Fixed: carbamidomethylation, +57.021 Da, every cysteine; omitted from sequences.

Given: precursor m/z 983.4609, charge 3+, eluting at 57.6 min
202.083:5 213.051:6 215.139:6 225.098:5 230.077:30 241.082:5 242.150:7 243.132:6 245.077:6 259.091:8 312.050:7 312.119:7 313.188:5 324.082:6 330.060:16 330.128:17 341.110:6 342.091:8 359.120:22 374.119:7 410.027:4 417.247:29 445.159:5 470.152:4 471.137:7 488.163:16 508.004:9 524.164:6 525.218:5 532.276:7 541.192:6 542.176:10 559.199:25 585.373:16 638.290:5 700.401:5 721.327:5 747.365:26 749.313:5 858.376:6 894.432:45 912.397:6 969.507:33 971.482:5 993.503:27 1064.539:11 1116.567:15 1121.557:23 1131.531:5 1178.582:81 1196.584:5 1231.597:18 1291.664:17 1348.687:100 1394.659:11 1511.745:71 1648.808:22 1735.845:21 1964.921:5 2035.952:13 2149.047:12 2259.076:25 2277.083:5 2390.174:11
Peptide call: NDEEAIQLANDSHYGLGGAVFSQDIER (near certain, 99%)
Formula: C125H190N36O47
Monoisotopic mass: 2947.3584 Da
Mass error: +0.8 ppm
Matched intensity: 80%
Bonds covered: 21 of 26
Stretches of unproven order: N1-D2, N10-D11, S22-Q23, I25-R27
Interpreted peaks:
202.083 5 a2
213.051 6 b2-NH3
215.139 6 int IE-CO
225.098 5 int SH
230.077 30 b2
241.082 5 int EE-H2O
242.150 7 int IQ
243.132 6 int IE
245.077 6 int DE
259.091 8 int EE
312.050 7 none
312.119 7 int EEA-H2O
313.188 5 int AIQ
324.082 6 none
330.060 16 none
330.128 17 int EEA
341.110 6 b3-H2O
342.091 8 b3-NH3
359.120 22 b3
374.119 7 int DEE
410.027 4 none
417.247 29 y3
445.159 5 int DEEA
470.152 4 b4-H2O
471.137 7 b4-NH3
488.163 16 b4
508.004 9 none
524.164 6 none
525.218 5 none
532.276 7 y4
541.192 6 b5-H2O
542.176 10 b5-NH3
559.199 25 b5
585.373 16 none
638.290 5 none
700.401 5 none
721.327 5 none
747.365 26 y6
749.313 5 none
858.376 6 none
894.432 45 y7
912.397 6 none
969.507 33 none
971.482 5 none
993.503 27 y8
1064.539 11 y9
1116.567 15 none
1121.557 23 y10
1131.531 5 none
1178.582 81 y11
1196.584 5 none
1231.597 18 none
1291.664 17 y12
1348.687 100 y13
1394.659 11 none
1511.745 71 y14
1648.808 22 y15
1735.845 21 y16
1964.921 5 y18
2035.952 13 y19
2149.047 12 y20
2259.076 25 y21-H2O
2277.083 5 y21
2390.174 11 y22

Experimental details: enzyme=trypsin.